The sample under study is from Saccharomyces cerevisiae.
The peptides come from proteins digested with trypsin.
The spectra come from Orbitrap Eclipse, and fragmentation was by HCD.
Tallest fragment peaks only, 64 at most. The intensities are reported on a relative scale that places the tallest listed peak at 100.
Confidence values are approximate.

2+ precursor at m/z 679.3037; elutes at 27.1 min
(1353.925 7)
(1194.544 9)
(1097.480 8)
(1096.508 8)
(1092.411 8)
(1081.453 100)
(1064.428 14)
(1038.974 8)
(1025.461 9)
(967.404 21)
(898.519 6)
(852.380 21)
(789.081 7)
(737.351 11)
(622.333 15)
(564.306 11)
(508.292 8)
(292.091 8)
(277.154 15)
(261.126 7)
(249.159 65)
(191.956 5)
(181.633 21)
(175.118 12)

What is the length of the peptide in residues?
The peptide has 11 residues.

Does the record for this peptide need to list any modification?
No modification to report.

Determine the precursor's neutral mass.
A neutral mass of 1356.593 Da follows from (m/z − 1.00728) × 2.

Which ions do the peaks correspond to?
175.118 → y1
508.292 → y4
622.333 → y5
737.351 → y6
852.380 → y7
967.404 → y8
1081.453 → y9
1194.544 → y10
277.154 → b2
1064.428 → y9-NH3
249.159 → a2

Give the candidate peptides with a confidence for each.
YLNDDDNGYIR
Estimated probability: 99%

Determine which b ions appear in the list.
b2.